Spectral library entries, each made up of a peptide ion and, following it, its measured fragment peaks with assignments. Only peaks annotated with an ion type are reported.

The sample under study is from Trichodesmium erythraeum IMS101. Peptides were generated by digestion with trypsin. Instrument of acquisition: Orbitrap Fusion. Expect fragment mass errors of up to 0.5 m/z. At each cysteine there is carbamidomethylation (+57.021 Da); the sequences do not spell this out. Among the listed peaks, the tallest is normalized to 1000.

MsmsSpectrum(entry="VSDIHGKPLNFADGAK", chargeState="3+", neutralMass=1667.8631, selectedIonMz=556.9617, masses=np.array([129.07, 147.01, 159.05, 201.03, 275.11, 284.05, 302.09, 390.08, 415.16, 461.21, 524.29, 559.22, 591.25, 608.23, 628.28, 722.30, 785.27, 835.40, 932.37, 933.43, 1060.55, 1117.57]), heights=np.array([331, 271, 191, 231, 487, 289, 333, 168, 163, 242, 363, 295, 210, 450, 639, 377, 450, 175, 1000, 405, 225, 228]), label=["y1-18", "y1", "a2", "y2-17", "y3", "b3-18", "b3", "y4", "b4", "y5", "y15^3 or a5", "y11^2", "b6-18 or y6-17", "y6", "y12^2", "y7", "y15^2", "y8", "y9", "y9 iso1", "y10", "y11"])
Estimated probability: 99%

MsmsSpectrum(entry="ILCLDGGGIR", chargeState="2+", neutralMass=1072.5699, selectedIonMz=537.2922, masses=np.array([175.05, 199.12, 227.10, 359.07, 387.12, 424.15, 459.19, 460.18, 574.22, 575.23, 687.32, 688.34, 830.26, 847.32, 960.37, 961.36]), heights=np.array([139, 394, 126, 130, 145, 66, 578, 120, 763, 144, 625, 177, 67, 1000, 119, 58]), label=["y1", "a2", "b2", "a3", "b3", "y8^2", "y5", "y5 iso1", "y6", "y6 iso1", "y7", "y7 iso1", "y8-17", "y8", "y9", "y9 iso1"])
Estimated probability: 99%